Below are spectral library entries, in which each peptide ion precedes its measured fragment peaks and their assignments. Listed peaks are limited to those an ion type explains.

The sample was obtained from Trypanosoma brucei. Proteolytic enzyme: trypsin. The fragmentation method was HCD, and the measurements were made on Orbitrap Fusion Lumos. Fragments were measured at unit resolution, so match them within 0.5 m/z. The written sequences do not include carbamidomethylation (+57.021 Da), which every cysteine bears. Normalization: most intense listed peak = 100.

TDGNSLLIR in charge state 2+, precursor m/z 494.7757
158.16|12[y1-NH3] 175.22|52[y1] 189.15|39[a2] 199.16|11[b2-H2O] 217.14|46[b2] 246.17|18[a3] 256.17|10[b3-H2O] 274.15|16[b3] 288.26|24[y2] 384.30|10[y3-NH3]
401.31|43[y3] 402.36|11[y3 isotope] 458.15|10[b5-NH3] 514.42|26[y4] 601.44|44[y5] 602.37|16[y5 isotope] 715.46|20[y6] 755.49|16[y7-NH3] 772.54|100[y7] 773.52|40[y7 isotope]
887.59|29[y8] 888.53|14[y8 isotope]
Estimated probability: 0.99

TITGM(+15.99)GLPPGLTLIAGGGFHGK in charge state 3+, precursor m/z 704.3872
187.22|100[a2] 215.25|37[b2] 323.26|12[y3-H2O] 341.27|36[y3] 422.45|14[y9^2+] 527.36|18[y5-H2O] 545.40|12[y5] 559.33|17[b6-H2O] 569.39|12[b12-H2O^2+] 577.34|12[b6]
602.39|23[y6] 641.38|13[y7-H2O] 659.44|88[y7] 660.44|37[y7 isotope] 672.44|24[b7-H2O] 673.42|12[b7-H2O isotope] 690.43|20[b7] 711.46|78[y15^2+] 730.46|85[y8] 731.45|35[y8 isotope]
843.54|41[y9] 844.55|19[y9 isotope] 941.56|13[b10] 956.63|14[y10] 1057.71|15[y11] 1324.83|15[y14] 1421.89|28[y15] 1422.87|23[y15 isotope]
Estimated probability: 0.99

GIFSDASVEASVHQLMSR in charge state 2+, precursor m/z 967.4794
171.07|10[b2] 175.15|10[y1] 262.17|9[y2] 318.24|16[b3] 387.24|9[b4-H2O] 393.29|16[y3] 502.37|11[b5-H2O] 506.30|21[y4] 563.31|9[a6] 573.29|9[b6-H2O]
579.41|7[y10^2+] 617.35|8[y5-NH3] 629.27|8[y11^2+] 634.37|26[y5] 660.32|10[b7-H2O] 672.63|9[y12^2+] 678.41|7[b7] 708.05|25[y13^2+] 759.45|9[b8-H2O] 765.51|8[y14^2+]
771.44|52[y6] 772.46|13[y6 isotope] 809.11|19[y15^2+] 870.50|22[y7] 871.43|11[y7 isotope] 873.66|9[y16-H2O^2+] 882.55|19[y16^2+] 957.59|53[y8] 1028.60|55[y9] 1029.60|26[y9 isotope]
1139.61|8[y10-H2O] 1157.64|100[y10] 1158.63|40[y10 isotope] 1256.68|53[y11] 1257.70|21[y11 isotope] 1326.74|8[y12-NH3] 1343.77|73[y12] 1344.74|35[y12 isotope] 1414.78|34[y13] 1415.75|17[y13 isotope]
1529.82|24[y14] 1530.83|18[y14 isotope] 1616.90|23[y15] 1617.84|14[y15 isotope]
Estimated probability: 0.99